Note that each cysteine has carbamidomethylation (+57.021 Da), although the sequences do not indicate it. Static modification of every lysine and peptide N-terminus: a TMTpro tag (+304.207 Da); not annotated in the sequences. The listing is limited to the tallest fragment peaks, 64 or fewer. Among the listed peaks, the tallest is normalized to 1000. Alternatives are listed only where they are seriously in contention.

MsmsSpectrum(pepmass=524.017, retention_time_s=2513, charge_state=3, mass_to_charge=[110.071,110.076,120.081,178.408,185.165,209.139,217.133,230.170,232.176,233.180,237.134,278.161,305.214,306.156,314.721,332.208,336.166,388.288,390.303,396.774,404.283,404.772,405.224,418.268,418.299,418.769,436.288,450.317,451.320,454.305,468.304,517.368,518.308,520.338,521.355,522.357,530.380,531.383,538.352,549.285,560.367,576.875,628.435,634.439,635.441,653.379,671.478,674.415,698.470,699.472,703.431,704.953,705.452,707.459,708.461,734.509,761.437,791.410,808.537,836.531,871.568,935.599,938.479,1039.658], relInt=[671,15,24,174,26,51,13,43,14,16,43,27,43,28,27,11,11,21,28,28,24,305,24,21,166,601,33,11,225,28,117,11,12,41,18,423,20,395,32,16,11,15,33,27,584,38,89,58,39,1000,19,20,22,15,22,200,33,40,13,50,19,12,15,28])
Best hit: IIPAHVIAK
Chance of being right: 0.99
Alternatives: n/a
Modified residues: only the fixed ones
Theoretical neutral mass: 1569.0263 Da
Matched intensity: 79%
Backbone bonds with an ion: 8 of 8
Protein match: SH3 domain-containing YSC84-like protein 1 (SH3YL1, Q96HL8)
Protein positions: 35-43
Organism: Homo sapiens
Interpreted peaks:
m/z 110.071: imm. H
m/z 209.139: internal-HV-CO
m/z 237.134: internal-HV
m/z 305.214: tag ion
m/z 306.156: internal-PAH
m/z 390.303: a1
m/z 405.224: internal-PAHV
m/z 418.299: b1
m/z 418.769: b5++
m/z 436.288: y5++
m/z 451.320: y1
m/z 468.304: b6++
m/z 518.308: internal-PAHVI
m/z 520.338: y7++
m/z 522.357: y2
m/z 531.383: b2
m/z 560.367: b8++
m/z 576.875: y8++
m/z 628.435: b3
m/z 635.441: y3
m/z 671.478: a4
m/z 699.472: b4
m/z 734.509: y4
m/z 808.537: a5
m/z 836.531: b5
m/z 871.568: y5
m/z 935.599: b6
m/z 1039.658: y7

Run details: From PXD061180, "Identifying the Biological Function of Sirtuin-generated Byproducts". Sample: Homo sapiens. The sample: strain: HCT116; material: cell lysate; extract: soluble fraction after 48-58 °C heat gradient; multiplexed treatments: water control, O-acetyl-ADP-ribose, ADP-ribose, nicotinamide, NAD, AMP (1 mM each). Protease used: trypsin. MS instrument: Orbitrap Fusion Lumos | fragmentation: HCD.